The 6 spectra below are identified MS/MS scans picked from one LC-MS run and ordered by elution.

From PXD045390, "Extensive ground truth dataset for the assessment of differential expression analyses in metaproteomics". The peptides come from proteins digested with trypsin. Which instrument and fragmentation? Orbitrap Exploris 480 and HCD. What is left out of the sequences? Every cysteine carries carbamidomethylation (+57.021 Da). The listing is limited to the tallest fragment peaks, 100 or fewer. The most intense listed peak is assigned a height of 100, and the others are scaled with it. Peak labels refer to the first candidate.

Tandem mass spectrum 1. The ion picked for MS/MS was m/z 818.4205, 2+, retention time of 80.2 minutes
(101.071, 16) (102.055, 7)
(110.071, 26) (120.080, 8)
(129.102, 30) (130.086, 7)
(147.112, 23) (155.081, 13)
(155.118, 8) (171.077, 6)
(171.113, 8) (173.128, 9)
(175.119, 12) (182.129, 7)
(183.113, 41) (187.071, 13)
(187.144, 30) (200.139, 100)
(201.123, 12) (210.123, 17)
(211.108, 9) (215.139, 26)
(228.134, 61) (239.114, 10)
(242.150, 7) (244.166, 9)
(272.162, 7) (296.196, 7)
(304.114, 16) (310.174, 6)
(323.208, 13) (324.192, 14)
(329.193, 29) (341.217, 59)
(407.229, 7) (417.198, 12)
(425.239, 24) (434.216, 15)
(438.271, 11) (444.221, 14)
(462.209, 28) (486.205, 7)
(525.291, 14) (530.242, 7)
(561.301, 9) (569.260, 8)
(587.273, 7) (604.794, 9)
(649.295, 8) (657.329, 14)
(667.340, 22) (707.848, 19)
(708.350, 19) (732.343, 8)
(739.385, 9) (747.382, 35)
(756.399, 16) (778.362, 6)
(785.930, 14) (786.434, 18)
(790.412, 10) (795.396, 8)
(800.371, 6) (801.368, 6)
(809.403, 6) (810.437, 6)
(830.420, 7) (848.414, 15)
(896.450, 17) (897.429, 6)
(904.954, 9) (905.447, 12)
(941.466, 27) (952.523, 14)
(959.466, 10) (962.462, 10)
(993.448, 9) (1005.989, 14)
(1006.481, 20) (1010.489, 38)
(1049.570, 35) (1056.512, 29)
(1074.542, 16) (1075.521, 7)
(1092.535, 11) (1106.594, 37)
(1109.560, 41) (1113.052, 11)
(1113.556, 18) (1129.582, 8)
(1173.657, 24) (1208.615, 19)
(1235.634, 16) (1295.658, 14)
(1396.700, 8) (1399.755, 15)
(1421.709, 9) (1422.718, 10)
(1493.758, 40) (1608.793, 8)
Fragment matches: 175.119 -> y1 +R | 329.193 -> y3 +GP | 444.221 -> y4 +N(+0.98) | 657.329 -> y6 +NV | 756.399 -> y7 +V | 952.523 -> y9 +PV | 1049.570 -> y10 +P | 525.291 -> y10++ | 1106.594 -> y11 +G | 1235.634 -> y12 +E | 1421.709 -> y14 +GE | 215.139 -> b2 +TL | 272.162 -> b3 +G | 530.242 -> b5 +EE | 587.273 -> b6 +G | 569.260 -> b6-H2O | 187.144 -> a2 | 244.166 -> a3 | 102.055 -> E immonium | 1422.718 -> y14 M+1
Proposed peptide: TLGEEGPPVVNVN(+0.98)GPR - 0.99

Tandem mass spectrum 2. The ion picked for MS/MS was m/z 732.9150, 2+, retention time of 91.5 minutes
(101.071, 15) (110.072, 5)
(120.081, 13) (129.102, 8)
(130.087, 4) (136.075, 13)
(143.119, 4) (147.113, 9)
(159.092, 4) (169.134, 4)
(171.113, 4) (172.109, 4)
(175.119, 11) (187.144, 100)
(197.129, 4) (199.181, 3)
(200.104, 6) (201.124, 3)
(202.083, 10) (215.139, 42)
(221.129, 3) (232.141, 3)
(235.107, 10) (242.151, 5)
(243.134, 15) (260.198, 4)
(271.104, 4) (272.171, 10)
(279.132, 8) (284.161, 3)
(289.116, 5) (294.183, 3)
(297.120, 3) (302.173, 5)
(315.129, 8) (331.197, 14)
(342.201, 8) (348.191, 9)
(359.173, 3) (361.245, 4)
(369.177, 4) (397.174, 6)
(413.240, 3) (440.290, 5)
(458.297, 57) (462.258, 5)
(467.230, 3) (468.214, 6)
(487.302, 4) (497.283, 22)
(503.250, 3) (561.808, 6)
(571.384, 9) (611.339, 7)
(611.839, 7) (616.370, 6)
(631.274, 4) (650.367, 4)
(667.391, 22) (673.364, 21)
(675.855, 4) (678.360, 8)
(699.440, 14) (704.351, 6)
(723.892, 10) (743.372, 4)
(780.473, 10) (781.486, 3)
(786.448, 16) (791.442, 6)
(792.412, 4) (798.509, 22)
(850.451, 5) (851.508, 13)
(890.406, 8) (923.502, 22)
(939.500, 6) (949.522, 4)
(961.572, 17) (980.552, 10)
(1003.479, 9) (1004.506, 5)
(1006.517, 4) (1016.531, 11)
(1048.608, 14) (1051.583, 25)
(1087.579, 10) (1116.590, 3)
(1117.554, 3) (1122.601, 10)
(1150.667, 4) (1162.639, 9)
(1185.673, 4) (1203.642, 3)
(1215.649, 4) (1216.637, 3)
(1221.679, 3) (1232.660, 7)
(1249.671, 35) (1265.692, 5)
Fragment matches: 147.113 -> y1 +K | 260.198 -> y2 +I | 361.245 -> y3 +T | 458.297 -> y4 +P | 571.384 -> y5 +I | 699.440 -> y6 +Q | 798.509 -> y7 +V | 961.572 -> y8 +Y | 1048.608 -> y9 +S | 1162.639 -> y10 +N | 1249.671 -> y11 +S | 215.139 -> b2 +TL | 302.173 -> b3 +S | 503.250 -> b5 +NS | 1006.517 -> b9 | 129.102 -> y1-H2O | 130.087 -> y1-NH3 | 440.290 -> y4-H2O | 781.486 -> y7-NH3 | 1232.660 -> y11-NH3 | 673.364 -> y12-NH3++ | 197.129 -> b2-H2O | 284.161 -> b3-H2O | 187.144 -> a2 | 723.892 -> prec-NH3++ | 201.124 -> int. LS | 202.083 -> int. SN | 242.151 -> int. QI | 271.104 -> int. SNS-H2O | 289.116 -> int. SNS | 101.071 -> Q immonium | 136.075 -> Y immonium
Proposed peptide: TLSNSYVQIPTIK picked at isotope +1 - 0.99

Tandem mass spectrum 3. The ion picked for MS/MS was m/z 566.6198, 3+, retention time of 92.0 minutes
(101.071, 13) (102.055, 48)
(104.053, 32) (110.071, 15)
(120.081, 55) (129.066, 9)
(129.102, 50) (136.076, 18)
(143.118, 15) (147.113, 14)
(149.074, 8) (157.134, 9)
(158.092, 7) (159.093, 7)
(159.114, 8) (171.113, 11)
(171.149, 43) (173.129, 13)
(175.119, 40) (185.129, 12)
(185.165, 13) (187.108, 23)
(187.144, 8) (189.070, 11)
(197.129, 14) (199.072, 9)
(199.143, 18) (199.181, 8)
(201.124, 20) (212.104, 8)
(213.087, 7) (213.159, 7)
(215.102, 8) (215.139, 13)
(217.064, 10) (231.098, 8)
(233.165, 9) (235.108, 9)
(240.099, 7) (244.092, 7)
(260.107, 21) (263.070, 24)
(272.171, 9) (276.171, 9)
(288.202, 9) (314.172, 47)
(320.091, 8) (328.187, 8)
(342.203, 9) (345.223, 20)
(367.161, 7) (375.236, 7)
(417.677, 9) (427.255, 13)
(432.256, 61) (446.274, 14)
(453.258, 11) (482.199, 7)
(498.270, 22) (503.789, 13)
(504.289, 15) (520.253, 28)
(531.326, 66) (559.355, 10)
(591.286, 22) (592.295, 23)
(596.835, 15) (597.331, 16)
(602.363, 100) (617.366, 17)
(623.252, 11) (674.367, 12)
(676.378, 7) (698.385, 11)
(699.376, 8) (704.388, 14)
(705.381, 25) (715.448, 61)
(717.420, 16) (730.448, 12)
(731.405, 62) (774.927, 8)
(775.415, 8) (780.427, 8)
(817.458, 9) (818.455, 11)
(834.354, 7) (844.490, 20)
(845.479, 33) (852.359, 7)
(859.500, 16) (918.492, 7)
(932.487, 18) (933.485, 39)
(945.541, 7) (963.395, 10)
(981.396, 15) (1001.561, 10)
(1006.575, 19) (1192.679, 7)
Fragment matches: 175.119 -> y1 +R | 288.202 -> y2 +L | 345.223 -> y3 +G | 432.256 -> y4 +S | 531.326 -> y5 +V | 602.363 -> y6 +A | 715.448 -> y7 +I | 844.490 -> y8 +E | 945.541 -> y9 +T | 260.107 -> b2 +MQ | 623.252 -> b5 +SFE | 852.359 -> b7 +QT | 981.396 -> b8 +E | 158.092 -> y1-NH3 | 834.354 -> b7-H2O | 963.395 -> b8-H2O | 314.172 -> int. EIA | 101.071 -> Q immonium | 102.055 -> E immonium | 104.053 -> M immonium | 120.081 -> F immonium
Proposed peptide: MQSFEQTEIAVSGLR picked at isotope +2 - 0.99

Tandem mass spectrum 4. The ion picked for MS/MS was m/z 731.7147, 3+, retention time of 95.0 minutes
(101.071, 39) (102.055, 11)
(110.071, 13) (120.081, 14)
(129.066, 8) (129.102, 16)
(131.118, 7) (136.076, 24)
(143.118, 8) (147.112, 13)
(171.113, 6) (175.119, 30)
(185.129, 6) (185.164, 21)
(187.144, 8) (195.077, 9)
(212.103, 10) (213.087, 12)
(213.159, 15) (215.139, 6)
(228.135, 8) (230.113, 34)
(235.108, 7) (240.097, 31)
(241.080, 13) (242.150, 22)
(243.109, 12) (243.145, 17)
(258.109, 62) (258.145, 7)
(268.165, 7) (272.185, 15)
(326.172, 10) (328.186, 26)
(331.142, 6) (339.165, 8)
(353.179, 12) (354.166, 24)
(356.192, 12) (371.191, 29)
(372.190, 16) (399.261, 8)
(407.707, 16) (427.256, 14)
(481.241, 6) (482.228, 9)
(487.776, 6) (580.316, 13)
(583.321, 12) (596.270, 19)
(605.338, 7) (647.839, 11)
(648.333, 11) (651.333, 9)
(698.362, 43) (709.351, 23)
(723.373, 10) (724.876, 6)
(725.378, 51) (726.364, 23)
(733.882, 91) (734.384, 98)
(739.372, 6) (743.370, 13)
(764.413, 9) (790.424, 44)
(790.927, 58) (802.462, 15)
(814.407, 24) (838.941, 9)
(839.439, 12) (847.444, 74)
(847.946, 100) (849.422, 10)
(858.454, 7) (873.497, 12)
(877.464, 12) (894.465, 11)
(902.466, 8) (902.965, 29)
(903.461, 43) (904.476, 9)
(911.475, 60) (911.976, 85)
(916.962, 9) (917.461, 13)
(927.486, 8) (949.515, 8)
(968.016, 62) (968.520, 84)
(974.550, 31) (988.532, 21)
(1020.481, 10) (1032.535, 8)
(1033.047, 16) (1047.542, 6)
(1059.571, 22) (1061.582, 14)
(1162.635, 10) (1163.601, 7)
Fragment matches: 175.119 -> y1 +R | 583.321 -> y10++ | 647.839 -> y11++ +E | 698.362 -> y12++ +T | 733.882 -> y13++ +A | 790.424 -> y14++ +L | 847.444 -> y15++ +N | 911.475 -> y16++ +Q | 968.016 -> y17++ +I | 1032.535 -> y18++ +E | 258.109 -> b2 +QE | 371.191 -> b3 +I | 724.876 -> y13-H2O++ | 902.466 -> y16-H2O++ | 902.965 -> y16-NH3++ | 240.097 -> b2-H2O | 241.080 -> b2-NH3 | 353.179 -> b3-H2O | 354.166 -> b3-NH3 | 481.241 -> b4-H2O | 482.228 -> b4-NH3 | 596.270 -> b5-NH3 | 709.351 -> b6-NH3 | 101.071 -> a1 | 230.113 -> a2 | 725.378 -> prec-H2O+++ | 143.118 -> int. GI-CO | 171.113 -> int. GI | 185.129 -> int. LA | 228.135 -> int. NL | 242.150 -> int. IQ | 243.109 -> int. QN | 258.145 -> int. GIS | 356.192 -> int. IQN | 102.055 -> E immonium | 120.081 -> F immonium | 734.384 -> y13++ M+1 | 790.927 -> y14++ M+1 | 847.946 -> y15++ M+1 | 903.461 -> y16-NH3++ M+1 | 911.976 -> y16++ M+1 | 968.520 -> y17++ M+1
Proposed peptide: QEIQNLATETGISISEFRR picked at isotope +1 - 0.99

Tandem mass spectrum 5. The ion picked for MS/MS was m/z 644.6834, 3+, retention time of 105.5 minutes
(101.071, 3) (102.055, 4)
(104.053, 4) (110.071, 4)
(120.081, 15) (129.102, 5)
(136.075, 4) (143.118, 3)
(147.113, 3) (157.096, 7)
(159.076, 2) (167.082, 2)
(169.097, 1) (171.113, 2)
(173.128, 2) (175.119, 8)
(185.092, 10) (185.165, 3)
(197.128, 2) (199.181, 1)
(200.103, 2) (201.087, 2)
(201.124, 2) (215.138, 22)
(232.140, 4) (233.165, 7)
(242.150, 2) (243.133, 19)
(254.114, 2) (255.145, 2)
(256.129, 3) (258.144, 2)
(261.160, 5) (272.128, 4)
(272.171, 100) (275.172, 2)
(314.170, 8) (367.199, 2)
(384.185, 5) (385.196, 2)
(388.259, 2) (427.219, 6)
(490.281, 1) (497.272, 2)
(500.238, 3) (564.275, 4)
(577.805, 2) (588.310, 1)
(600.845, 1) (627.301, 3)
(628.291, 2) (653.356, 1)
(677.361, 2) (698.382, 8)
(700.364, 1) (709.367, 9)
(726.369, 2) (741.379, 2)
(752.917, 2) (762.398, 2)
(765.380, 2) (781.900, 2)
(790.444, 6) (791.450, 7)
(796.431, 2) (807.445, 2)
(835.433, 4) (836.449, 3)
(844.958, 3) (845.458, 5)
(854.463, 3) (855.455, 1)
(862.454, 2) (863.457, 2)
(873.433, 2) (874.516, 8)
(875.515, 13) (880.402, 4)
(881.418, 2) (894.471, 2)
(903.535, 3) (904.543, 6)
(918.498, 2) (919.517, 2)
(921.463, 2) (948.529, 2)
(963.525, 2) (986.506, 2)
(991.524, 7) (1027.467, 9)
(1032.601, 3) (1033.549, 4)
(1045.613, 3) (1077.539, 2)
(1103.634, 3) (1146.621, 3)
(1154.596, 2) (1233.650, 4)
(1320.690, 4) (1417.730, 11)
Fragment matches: 175.119 -> y1 +R | 272.171 -> y2 +P | 698.382 -> y6 | 835.433 -> y7 +H | 948.529 -> y8 +L | 752.917 -> y13++ | 796.431 -> y14++ +S | 844.958 -> y15++ +P | 243.133 -> b2 +IE | 427.219 -> b4 +PS | 1233.650 -> b11 | 255.145 -> y2-NH3 | 836.449 -> y15-NH3++ | 215.138 -> a2 | 500.238 -> int. PSSLD | 628.291 -> int. PSSLDQ | 101.071 -> Q immonium | 102.055 -> E immonium | 110.071 -> H immonium | 845.458 -> y15++ M+1
Proposed peptide: IEPSSLDQLLHPTIDPR picked at isotope +1 - 0.99

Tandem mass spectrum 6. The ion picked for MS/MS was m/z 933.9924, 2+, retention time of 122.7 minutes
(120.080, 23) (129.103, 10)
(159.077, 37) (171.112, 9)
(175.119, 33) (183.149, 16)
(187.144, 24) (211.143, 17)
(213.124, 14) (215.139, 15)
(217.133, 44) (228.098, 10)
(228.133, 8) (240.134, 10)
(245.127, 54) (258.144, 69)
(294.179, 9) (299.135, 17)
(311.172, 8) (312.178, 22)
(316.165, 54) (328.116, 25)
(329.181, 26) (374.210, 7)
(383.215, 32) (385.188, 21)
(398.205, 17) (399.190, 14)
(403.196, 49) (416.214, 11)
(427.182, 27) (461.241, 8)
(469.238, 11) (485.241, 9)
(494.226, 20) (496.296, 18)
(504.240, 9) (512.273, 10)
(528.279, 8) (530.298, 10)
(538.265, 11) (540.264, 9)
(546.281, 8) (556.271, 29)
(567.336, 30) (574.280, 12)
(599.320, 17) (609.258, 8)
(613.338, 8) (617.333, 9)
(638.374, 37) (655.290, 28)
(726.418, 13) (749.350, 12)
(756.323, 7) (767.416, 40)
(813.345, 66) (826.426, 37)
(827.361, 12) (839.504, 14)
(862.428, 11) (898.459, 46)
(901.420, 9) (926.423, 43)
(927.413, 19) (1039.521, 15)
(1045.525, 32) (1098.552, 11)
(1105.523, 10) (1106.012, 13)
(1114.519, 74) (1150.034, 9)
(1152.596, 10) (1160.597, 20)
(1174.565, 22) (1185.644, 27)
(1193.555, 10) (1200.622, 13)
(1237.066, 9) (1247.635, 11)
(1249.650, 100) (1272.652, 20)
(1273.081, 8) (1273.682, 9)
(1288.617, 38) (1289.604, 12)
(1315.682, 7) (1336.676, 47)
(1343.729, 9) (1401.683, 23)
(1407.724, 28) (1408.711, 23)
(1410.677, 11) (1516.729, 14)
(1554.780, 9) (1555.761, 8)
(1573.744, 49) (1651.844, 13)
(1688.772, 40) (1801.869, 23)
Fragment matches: 494.226 -> y4 | 609.258 -> y5 +D | 756.323 -> y6 +F | 813.345 -> y7 +G | 926.423 -> y8 +L | 1039.521 -> y9 +L | 1152.596 -> y10 +L | 1249.650 -> y11 +P | 1336.676 -> y12 +S | 1407.724 -> y13 +A | 1554.780 -> y14 +F | 1651.844 -> y15 +P | 826.426 -> y15++ | 215.139 -> b2 +IT | 530.298 -> b5 +PFA | 617.333 -> b6 +S | 129.103 -> y1-H2O | 258.144 -> y2-H2O | 749.350 -> y7-CH4SO | 862.428 -> y8-CH4SO | 1185.644 -> y11-CH4SO | 1343.729 -> y13-CH4SO | 294.179 -> b3-H2O | 599.320 -> b6-H2O | 187.144 -> a2 | 316.165 -> int. PFA | 403.196 -> int. PFAS | 613.338 -> int. PFASPL | 120.080 -> F immonium
Proposed peptide: ITPFASPLLLGFDAM(+15.99)EK picked at isotope +1 - 0.99